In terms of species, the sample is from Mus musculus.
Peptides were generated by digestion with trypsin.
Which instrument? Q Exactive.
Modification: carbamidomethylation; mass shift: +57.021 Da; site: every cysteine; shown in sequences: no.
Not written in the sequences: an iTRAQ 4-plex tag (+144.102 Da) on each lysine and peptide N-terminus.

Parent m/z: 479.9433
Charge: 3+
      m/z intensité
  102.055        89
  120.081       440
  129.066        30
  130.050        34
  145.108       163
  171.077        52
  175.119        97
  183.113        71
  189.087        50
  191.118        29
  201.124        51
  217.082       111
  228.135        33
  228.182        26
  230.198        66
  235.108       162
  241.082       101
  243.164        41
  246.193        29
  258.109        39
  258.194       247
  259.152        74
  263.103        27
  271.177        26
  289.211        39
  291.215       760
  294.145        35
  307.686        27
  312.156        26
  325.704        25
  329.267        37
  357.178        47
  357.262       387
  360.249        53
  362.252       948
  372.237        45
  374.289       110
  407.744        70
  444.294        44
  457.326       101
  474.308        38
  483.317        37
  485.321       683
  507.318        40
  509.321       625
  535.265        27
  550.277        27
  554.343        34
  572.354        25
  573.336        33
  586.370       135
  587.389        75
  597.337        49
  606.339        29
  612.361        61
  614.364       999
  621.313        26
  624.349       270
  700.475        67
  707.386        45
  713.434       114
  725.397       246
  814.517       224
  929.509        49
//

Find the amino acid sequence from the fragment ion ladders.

Precursor (3+) at m/z 479.9433: neutral mass 1436.808 Da.

y series (read from the C-terminus; start 19.018, water plus a proton):
y1 291.215: +272.197 = K(+144.10)
y2 362.252: +71.037 = A
y3 509.321: +147.069 = F
y4 624.349: +115.028 = D
y5 725.397: +101.048 = T
From the final y ion to the whole peptide (MH+): 712.42 = a stretch of undetermined residues

The b ladder begins at 1.007 (a proton) and is read from the N-terminus:
b1 258.194: +257.187 = L/I with the terminal +144.10
b2 357.262: +99.068 = V
b3 485.321: +128.059 = Q
b4 614.364: +129.043 = E
b5 713.434: +99.070 = V
b7 929.509: +216.075 = possibly D + T, or E + S
Gap between the last b ion and the whole peptide (MH+, less water): 490.30 = a stretch of undetermined residues

Peptide matched to the spectrum: LVQEVTDFAK, computed mass 1436.812 Da. Telling L from I takes more than these masses.

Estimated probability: 99%
What each peak is:
imm(E): 102.06
imm(F): 120.08
intact tag: 145.11
VT-H2O internal: 183.11
TD-CO internal: 189.09
VT internal: 201.12
TD internal: 217.08
VQ internal: 228.14
a1: 230.20
DF-CO internal: 235.11
QE internal: 258.11
b1: 258.19
DF internal: 263.10
y1: 291.22
a2: 329.27
VQE internal: 357.18
b2: 357.26
y2: 362.25
a3: 457.33
b3: 485.32
y3: 509.32
a4: 586.37
b4-NH3: 597.34
y4-H2O: 606.34
b4: 614.36
y4: 624.35
y5-H2O: 707.39
b5: 713.43
y5: 725.40
b7: 929.51